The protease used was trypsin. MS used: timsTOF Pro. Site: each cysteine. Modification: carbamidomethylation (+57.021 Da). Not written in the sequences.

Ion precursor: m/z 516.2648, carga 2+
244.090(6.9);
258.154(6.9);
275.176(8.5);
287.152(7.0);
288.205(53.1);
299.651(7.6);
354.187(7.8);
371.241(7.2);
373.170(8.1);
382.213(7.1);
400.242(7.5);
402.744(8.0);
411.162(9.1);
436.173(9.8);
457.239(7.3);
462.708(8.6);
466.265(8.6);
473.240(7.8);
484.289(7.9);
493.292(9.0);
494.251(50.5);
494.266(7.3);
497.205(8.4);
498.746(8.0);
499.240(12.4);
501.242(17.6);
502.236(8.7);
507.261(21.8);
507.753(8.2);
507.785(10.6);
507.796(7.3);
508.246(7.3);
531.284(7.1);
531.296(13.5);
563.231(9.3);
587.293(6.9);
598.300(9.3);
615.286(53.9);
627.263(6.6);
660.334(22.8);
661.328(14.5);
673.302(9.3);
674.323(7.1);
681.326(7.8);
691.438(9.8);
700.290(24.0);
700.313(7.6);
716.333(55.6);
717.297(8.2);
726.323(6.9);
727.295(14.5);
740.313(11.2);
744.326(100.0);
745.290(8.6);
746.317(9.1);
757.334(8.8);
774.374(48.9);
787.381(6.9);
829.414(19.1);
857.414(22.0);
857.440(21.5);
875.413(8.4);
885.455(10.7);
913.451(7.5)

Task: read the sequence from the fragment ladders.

The precursor has m/z 516.2648 and charge 2+, which gives a neutral mass of 1030.515 Da.

We read the y series from the C-terminus, starting from water plus a proton (19.018):
y2 288.205: +269.187 = maybe L/I + R; order not shown
y4 531.284: +243.079 = maybe D + Q, or E + N; order not shown
y5 660.334: +129.050 = E
y6 774.374: +114.040 = N
From the last y ion to the intact peptide (MH+): 257.15 = maybe E + K, or R + T; order not shown

b series, N-terminal end first, starting from the mass of a proton (1.007):
b2 258.154: +257.147 = maybe E + K, or R + T; order not shown
b4 501.242: +243.088 = maybe D + Q, or E + N, or G + W; order not shown
b5 615.286: +114.044 = N
b6 744.326: +129.040 = E
b7 857.414: +113.088 = L/I
Going from the last b ion to the whole peptide (MH+ minus water): 156.10 = R

Combined: [257.147 Da]NENELR. These steps give only the mass of each gap. Each L may be isoleucine.

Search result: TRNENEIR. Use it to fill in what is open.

257.147 = TR (calculated 257.149)
The whole peptide comes to 1030.516 Da, against 1030.515 measured.

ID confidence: very high
Annotation:
258.15: b2
288.21: y2
354.19: b3-H2O
501.24: b4
507.26: prec-H2O 2+
507.75: prec-NH3 2+
531.28: y4
587.29: a5
615.29: b5
660.33: y5
716.33: a6
726.32: b6-H2O
727.30: b6-NH3
744.33: b6
774.37: y6
829.41: a7
857.41: b7
913.45: y7-NH3